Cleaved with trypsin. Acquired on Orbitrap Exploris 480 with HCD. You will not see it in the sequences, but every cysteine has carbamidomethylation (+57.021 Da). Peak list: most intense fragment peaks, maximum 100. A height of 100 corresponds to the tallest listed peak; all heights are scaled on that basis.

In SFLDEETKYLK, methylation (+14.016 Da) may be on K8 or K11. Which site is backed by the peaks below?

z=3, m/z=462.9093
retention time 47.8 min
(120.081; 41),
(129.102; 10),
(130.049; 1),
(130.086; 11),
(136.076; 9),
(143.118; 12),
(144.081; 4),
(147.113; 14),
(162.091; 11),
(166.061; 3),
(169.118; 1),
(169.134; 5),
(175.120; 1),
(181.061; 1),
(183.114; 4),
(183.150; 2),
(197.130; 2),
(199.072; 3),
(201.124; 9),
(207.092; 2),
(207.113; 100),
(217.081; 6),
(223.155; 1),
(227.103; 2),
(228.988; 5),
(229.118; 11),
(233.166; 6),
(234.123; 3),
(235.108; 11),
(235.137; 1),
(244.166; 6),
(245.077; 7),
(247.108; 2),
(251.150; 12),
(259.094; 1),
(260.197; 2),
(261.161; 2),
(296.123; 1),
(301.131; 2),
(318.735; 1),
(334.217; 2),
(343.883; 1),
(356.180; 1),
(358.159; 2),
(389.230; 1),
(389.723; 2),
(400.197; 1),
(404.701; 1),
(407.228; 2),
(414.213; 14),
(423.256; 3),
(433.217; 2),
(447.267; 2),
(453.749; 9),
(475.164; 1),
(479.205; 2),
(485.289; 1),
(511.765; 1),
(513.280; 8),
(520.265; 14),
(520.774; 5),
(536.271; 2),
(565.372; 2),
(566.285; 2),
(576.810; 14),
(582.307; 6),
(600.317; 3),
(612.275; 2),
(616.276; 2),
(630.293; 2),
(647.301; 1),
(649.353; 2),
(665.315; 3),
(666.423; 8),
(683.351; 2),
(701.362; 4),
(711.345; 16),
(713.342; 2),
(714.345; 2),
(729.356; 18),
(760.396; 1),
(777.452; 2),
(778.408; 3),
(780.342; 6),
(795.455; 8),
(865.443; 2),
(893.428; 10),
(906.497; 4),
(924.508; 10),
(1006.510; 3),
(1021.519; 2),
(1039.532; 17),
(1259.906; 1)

The observation of y1 at 147.113, y2 at 260.197 and y3 at 423.256 is consistent with K8 and inconsistent with K11. The modified residue is K8: SFLDEETK(me)YLK.

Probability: 90%
Identified fragments:
120.081	Imm-F
129.102	y1-H2O
130.086	y1-NH3
136.076	Imm-Y
147.113	y1
201.124	internal-LD-CO
207.113	a2
217.081	internal-DE-CO
229.118	internal-LD
233.166	internal-FL-CO
235.108	b2
244.166	internal-TK(me)
245.077	internal-DE
259.094	internal-EE
260.197	y2
261.161	internal-FL
358.159	internal-LDE
389.230	y6-H2O++
389.723	y6-NH3++
407.228	internal-TK(me)Y
423.256	y3
453.749	y7-H2O++
475.164	internal-DEET
511.765	y8-NH3++
520.265	y8++
536.271	internal-ETK(me)Y
565.372	y4
576.810	y9++
666.423	y5
777.452	y6-H2O
795.455	y6
906.497	y7-H2O
924.508	y7
1021.519	y8-H2O
1039.532	y8